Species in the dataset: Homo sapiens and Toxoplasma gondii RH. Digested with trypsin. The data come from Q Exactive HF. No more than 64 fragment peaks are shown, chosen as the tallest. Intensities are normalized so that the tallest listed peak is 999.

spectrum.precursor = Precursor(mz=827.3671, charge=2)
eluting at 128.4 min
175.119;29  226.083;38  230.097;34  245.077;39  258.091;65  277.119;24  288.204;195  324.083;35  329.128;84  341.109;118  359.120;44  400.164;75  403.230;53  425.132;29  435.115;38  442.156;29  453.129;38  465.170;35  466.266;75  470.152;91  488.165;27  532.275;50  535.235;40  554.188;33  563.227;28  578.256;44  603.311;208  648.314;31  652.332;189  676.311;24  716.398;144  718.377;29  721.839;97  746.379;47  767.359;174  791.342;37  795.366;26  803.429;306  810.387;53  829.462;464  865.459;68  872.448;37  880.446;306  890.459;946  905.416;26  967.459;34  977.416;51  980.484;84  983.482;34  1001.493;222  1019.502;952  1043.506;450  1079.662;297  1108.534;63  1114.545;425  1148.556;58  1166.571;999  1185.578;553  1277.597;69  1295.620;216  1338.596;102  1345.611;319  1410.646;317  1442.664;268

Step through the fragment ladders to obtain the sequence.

Precursor record: m/z 827.3671 | charge 2+ | neutral mass 1652.720 Da.

Here is the y series, read from the C-terminus and starting from water plus a proton (19.018):
y1 175.119: +156.101 = R
y2 288.204: +113.085 = L/I
y3 403.230: +115.026 = D
y4 532.275: +129.045 = E
y5 603.311: +71.036 = A
y6 716.398: +113.087 = L/I
y7 803.429: +87.031 = S
y8 890.459: +87.030 = S
y9 1019.502: +129.043 = E
y10 1166.571: +147.069 = F
y11 1295.620: +129.049 = E
y12 1410.646: +115.026 = D
Interval from the last y ion to the full peptide (MH+): 243.08 = perhaps D + Q, or E + N, or G + W (order unknown)

b fragments, read from the N-terminus, starting with one proton (1.007):
b 359.120: +358.113 = an unread stretch
b 488.165: +129.045 = E

Putting the steps together: [243.08]DEFESSLAEDLR. This is not a full sequence. Read L as L or I.

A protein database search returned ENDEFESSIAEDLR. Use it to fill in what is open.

243.08 = EN (calculated 243.086)
Calculated mass 1652.717 Da; observed 1652.720 Da.

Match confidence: very high
Peak annotations: {"y1": 175.119, "b2-H2O": 226.083, "internal-DE": 245.077, "internal-EF": 277.119, "y2": 288.204, "b3-H2O": 341.109, "b3": 359.120, "y3": 403.230, "b4-H2O": 470.152, "b4": 488.165, "y4": 532.275, "y5": 603.311, "y11++": 648.314, "y6": 716.398, "y7": 803.429, "y8-H2O": 872.448, "y8": 890.459, "y9-H2O": 1001.493, "y9": 1019.502, "y10-H2O": 1148.556, "y10": 1166.571, "y11-H2O": 1277.597, "y11": 1295.620, "y12": 1410.646}